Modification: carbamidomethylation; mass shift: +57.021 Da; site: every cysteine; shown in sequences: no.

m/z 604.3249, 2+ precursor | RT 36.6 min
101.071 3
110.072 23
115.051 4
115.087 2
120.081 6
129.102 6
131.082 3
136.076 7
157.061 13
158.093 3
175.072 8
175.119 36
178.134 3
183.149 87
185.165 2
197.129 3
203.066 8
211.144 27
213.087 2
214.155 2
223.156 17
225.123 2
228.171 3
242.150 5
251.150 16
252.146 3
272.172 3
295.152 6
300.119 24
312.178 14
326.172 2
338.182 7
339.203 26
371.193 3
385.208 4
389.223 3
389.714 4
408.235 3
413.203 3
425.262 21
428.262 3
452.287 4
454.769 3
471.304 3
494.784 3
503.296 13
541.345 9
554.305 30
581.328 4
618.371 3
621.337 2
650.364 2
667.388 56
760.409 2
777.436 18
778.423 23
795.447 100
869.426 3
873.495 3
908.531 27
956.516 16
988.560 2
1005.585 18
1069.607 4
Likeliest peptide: SDPIQLEIHR (99%)
Mods: none | Elemental formula: C52H86N16O17 | Calculated mass: 1206.6357 Da | Precursor mass error: -0.4 ppm | Share of listed intensity explained: 85% | Bond coverage: 8 of 9 | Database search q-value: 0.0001 | Order not fixed by the main ion series: S1-D2
Marked peaks:
ion	m/z
y1	175.12
y2	312.18
y3	425.26
y4	554.31
y5	667.39
y6	795.45
y7	908.53
y7 2+	454.77
y8	1005.59
y8 2+	503.30
b2	203.07
b3	300.12
b4	413.20
y1-NH3	158.09
y2-NH3	295.15
y3-NH3	408.24
y5-NH3	650.36
y6-H2O	777.44
y6-NH3	778.42
y6-H2O 2+	389.22
y6-NH3 2+	389.71
y8-NH3	988.56
y8-NH3 2+	494.78
a2	175.07
a4	385.21
int. PI-CO	183.15
int. PI	211.14
int. DP	213.09
int. IQ-CO	214.16
int. IH-CO	223.16
int. IQ	242.15
int. IH	251.15
int. DPI	326.17
int. PIQ	339.20
int. QLE	371.19
int. PIQL	452.29
int. PIQLE	581.33
immonium Q	101.07
immonium H	110.07

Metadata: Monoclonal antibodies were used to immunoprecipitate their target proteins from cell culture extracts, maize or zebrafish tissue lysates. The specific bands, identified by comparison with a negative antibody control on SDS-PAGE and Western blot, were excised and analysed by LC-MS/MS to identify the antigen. Conditions of this sample: material: SDS-PAGE gel band of immunoprecipitate; treatment: immunoprecipitation with monoclonal antibody; extract: antibody pull-down, in-gel digest. Proteins were proteolysed with trypsin. Fragmentation was done with HCD.